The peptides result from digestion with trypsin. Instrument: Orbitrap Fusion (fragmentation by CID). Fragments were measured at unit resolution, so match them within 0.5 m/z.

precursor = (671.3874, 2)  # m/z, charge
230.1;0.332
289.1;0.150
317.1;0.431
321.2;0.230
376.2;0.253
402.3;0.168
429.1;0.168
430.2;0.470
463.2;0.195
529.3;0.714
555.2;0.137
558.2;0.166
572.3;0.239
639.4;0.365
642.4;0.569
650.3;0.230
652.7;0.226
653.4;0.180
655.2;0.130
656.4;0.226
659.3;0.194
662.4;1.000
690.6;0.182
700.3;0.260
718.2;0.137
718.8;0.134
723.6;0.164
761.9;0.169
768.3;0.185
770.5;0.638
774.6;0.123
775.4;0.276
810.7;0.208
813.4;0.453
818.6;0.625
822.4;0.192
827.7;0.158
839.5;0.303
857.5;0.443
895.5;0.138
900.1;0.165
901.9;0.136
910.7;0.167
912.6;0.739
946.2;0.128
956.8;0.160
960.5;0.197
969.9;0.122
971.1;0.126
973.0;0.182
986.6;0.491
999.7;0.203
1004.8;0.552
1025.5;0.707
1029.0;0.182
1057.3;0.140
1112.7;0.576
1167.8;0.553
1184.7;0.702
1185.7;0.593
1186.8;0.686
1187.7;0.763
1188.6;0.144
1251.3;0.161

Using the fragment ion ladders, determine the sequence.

The neutral mass calculated from the precursor m/z 671.3874 and charge 2+ is 1340.760 Da.

Here is the y series, read from the C-terminus and starting from water plus a proton (19.018):
y? 572.3: +553.3 = a gap that this step does not resolve
y? 700.3: +128.0 = Q
y? 813.4: +113.1 = L/I
y? 912.6: +99.2 = V
y? 1025.5: +112.9 = L/I
Mass difference, last y ion to MH+: 316.3 = S with the terminal +229.16

b series (read from the N-terminus; start 1.007, a proton):
b1 317.1: +316.1 = S with the terminal +229.16
b2 430.2: +113.1 = L/I
b3 529.3: +99.1 = V
b4 642.4: +113.1 = L/I
b5 770.5: +128.1 = Q
b6 857.5: +87.0 = S
The last b ion falls 466.3 short of MH+ minus water, which corresponds to a gap that this step does not resolve

Partial sequence: [TMT6plex]-SLVLQS<gap 466.3>. Any L could be I.

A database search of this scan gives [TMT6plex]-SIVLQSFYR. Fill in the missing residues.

- FYR: calculated 466.233, observed 466.3
The whole peptide comes to 1340.766 Da, against 1340.760 measured.

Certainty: 0.99
Annotated peaks: 289.1 is a1 | 317.1 is b1 | 321.2 is y2-17 | 402.3 is a2 | 430.2 is b2 | 529.3 is b3 | 572.3 is y4 | 642.4 is b4 | 662.4 is p-18^2+ | 700.3 is y5 | 770.5 is b5 | 813.4 is y6 | 839.5 is b6-18 | 857.5 is b6 | 912.6 is y7 | 1025.5 is y8